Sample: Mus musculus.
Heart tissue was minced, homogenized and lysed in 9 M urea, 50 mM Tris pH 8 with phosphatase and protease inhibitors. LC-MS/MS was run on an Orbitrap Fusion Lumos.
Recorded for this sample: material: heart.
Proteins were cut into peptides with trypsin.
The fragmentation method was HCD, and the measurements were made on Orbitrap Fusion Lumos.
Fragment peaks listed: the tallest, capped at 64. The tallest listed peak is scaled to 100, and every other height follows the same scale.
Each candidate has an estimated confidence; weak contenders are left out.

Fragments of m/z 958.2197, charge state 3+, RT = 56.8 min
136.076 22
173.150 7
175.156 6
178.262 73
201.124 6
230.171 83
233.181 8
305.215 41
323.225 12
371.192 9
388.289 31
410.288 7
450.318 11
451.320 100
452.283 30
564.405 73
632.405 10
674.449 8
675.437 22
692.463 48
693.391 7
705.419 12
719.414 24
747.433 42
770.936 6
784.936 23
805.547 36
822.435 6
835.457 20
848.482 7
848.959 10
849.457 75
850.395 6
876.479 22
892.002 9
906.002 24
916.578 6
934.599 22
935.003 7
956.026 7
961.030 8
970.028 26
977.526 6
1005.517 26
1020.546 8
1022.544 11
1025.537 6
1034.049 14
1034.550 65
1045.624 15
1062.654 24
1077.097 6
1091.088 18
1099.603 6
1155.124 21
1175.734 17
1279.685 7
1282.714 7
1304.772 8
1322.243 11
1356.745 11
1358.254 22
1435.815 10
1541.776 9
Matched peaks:
* 451.32 = y1+
* 564.41 = y2+
* 692.46 = y3+
* 805.55 = y4+
* 934.60 = y5+
* 1062.65 = y6+
* 1175.73 = y7+
* 1304.77 = y8+
* 1435.82 = y9+
* 632.41 = b3+
* 747.43 = b4+
* 876.48 = b5+
* 1005.52 = b6+
* 719.41 = b7++
* 784.94 = b8++
* 849.46 = b9++
* 906.00 = b10++
* 970.03 = b11++
* 1034.55 = b12++
* 1091.09 = b13++
* 1155.12 = b14++
* 674.45 = y3-H2O+
* 675.44 = y3-NH3+
* 916.58 = y5-H2O+
* 1045.62 = y6-NH3+
* 961.03 = b11-H2O++
* 1025.54 = b12-H2O++
* 848.48 = a5+
* 977.53 = a6+
* 371.19 = int EIQ
* 693.39 = int EK(+304.21)M
* 822.44 = int EEK(+304.21)M
* 305.22 = whole tag
Rank 1: AQK(+304.21)DEEK(+304.21)MEIQEIQLK(+304.21)
Conf.: 0.99
Also possible: none close
PTMs: a TMTpro tag on K3, a TMTpro tag on K7 and a TMTpro tag on K16; Chemical formula: C107[13C]21H217N25[15N]6O39S; Calculated mass: 2871.6197 Da; Backbone bonds with an ion: 13 of 15; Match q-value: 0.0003; From protein: Tropomyosin alpha-1 chain (Tpm1, P58771); Residues: 134-149; Protein's organism: Mus musculus; Neutral mass: 2871.637 Da